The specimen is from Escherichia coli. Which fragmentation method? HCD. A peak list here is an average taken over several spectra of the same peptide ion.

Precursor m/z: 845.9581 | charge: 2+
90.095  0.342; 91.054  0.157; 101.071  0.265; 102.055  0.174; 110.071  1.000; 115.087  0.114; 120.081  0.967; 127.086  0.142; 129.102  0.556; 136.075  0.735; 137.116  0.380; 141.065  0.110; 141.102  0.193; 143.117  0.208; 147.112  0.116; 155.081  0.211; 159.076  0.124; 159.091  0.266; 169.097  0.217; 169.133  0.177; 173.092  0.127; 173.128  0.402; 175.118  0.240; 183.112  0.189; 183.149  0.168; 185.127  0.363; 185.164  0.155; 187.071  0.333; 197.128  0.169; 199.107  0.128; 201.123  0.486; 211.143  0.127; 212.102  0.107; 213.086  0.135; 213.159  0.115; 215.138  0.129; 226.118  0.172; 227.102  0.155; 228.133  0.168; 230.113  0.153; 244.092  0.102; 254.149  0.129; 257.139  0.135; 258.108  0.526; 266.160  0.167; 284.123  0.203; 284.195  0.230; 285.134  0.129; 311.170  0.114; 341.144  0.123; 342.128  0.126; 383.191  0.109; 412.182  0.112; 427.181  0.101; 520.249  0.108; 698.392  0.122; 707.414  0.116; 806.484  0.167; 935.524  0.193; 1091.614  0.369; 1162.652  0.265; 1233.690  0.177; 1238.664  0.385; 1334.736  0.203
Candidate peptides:
1. ADAVTAAGVEVAK[Label:13C(6)15N(2)]SEVR[Label:13C(6)15N(4)]: secure, 99%
Molecular formula: C58[13C]12H121N15[15N]6O26
Calculated mass: 1689.9016 Da
Explained intensity: 24%
Protein: Large ribosomal subunit protein bL9 (rplI, P0A7R1)
Stretches of unproven order: A1-D2, G8-V9, A12-E15
Fragment assignments:
90.095  0.342 none; 91.054  0.157 none; 101.071  0.265 none; 102.055  0.174 immonium E; 110.071  1.000 none; 115.087  0.114 none; 120.081  0.967 none; 127.086  0.142 none; 129.102  0.556 none; 136.075  0.735 none; 137.116  0.380 none; 141.065  0.110 none; 141.102  0.193 none; 143.117  0.208 none; 147.112  0.116 none; 155.081  0.211 none; 159.076  0.124 a2; 159.091  0.266 none; 169.097  0.217 none; 169.133  0.177 none; 173.092  0.127 none; 173.128  0.402 none; 175.118  0.240 none; 183.112  0.189 none; 183.149  0.168 none; 185.127  0.363 y1; 185.164  0.155 none; 187.071  0.333 b2; 197.128  0.169 none; 199.107  0.128 none; 201.123  0.486 none; 211.143  0.127 none; 212.102  0.107 none; 213.086  0.135 none; 213.159  0.115 none; 215.138  0.129 none; 226.118  0.172 none; 227.102  0.155 none; 228.133  0.168 int. AGV; 230.113  0.153 a3; 244.092  0.102 none; 254.149  0.129 none; 257.139  0.135 none; 258.108  0.526 b3; 266.160  0.167 none; 284.123  0.203 none; 284.195  0.230 y2; 285.134  0.129 none; 311.170  0.114 none; 341.144  0.123 none; 342.128  0.126 none; 383.191  0.109 none; 412.182  0.112 none; 427.181  0.101 none; 520.249  0.108 none; 698.392  0.122 none; 707.414  0.116 y6; 806.484  0.167 y7; 935.524  0.193 y8; 1091.614  0.369 y10; 1162.652  0.265 y11; 1233.690  0.177 y12; 1238.664  0.385 none; 1334.736  0.203 y13